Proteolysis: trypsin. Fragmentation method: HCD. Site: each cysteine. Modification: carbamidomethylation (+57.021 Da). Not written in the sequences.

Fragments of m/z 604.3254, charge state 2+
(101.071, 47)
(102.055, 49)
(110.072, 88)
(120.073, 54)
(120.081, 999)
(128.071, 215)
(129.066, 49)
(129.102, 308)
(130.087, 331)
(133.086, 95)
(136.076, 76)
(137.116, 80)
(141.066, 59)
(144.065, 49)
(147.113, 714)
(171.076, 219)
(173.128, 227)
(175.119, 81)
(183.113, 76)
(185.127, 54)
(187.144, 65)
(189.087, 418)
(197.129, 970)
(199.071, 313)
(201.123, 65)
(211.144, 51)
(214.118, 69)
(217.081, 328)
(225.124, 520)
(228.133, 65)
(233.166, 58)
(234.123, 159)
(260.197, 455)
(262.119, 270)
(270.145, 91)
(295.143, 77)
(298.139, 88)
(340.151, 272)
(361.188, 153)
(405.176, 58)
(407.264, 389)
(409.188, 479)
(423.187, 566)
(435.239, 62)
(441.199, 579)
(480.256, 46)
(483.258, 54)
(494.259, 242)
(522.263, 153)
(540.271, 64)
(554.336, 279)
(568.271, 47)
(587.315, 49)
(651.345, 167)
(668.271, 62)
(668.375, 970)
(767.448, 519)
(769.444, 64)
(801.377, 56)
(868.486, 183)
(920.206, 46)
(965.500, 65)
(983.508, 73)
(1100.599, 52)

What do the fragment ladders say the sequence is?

For the precursor at m/z 604.3254 in charge state 2+, the neutral mass is 1206.636 Da.

From the C-terminus, the y series, with water plus one proton (19.018) as its origin:
y1 147.113: +128.095 = K
y2 260.197: +113.084 = L/I
y3 407.264: +147.067 = F
y4 554.336: +147.072 = F
y5 668.375: +114.039 = N
y6 767.448: +99.073 = V
y7 868.486: +101.038 = T
y8 983.508: +115.022 = D
Difference between MH+ and the last y ion: 224.14 = a stretch of undetermined residues

From a start of one proton (1.007), the b ions read from the N-terminal end:
b ion 225.124: +224.117 = a stretch of undetermined residues
b ion 340.151: +115.027 = D
b ion 441.199: +101.048 = T
b ion 540.271: +99.072 = V
b ion 801.377: +261.106 = possibly F + N
Remainder from the last b ion to MH+ minus water: 388.26 = a stretch of undetermined residues

Result: [224.117 Da]DTVNFFLK, incomplete where a mass is shown. L is written for L/I.

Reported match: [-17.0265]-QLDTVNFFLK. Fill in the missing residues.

Gap 224.117 -> [-17.0265]-QL (224.116)
Calculated mass 1206.628 Da; observed 1206.636 Da.

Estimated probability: 99%
Fragment matches: {"y1": 147.11, "y2": 260.20, "y3": 407.26, "y4": 554.34, "y5": 668.38, "y6": 767.45, "y7": 868.49, "y8": 983.51, "b2": 225.12, "b3": 340.15, "b4": 441.20, "b5": 540.27, "b7": 801.38, "y1-H2O": 129.10, "y1-NH3": 130.09, "y5-NH3": 651.35, "y8-H2O": 965.50, "y8-H2O^2": 483.26, "b4-H2O": 423.19, "b5-H2O": 522.26, "a2": 197.13, "int(TV-CO)": 173.13, "int(TV-H2O)": 183.11, "int(DT-CO)": 189.09, "int(DT-H2O)": 199.07, "int(TV)": 201.12, "int(VN)": 214.12, "int(DT)": 217.08, "int(NF-CO)": 234.12, "int(NF)": 262.12, "int(FF)": 295.14, "int(VNF)": 361.19, "int(NFF)": 409.19, "immonium Q": 101.07, "immonium F": 120.08}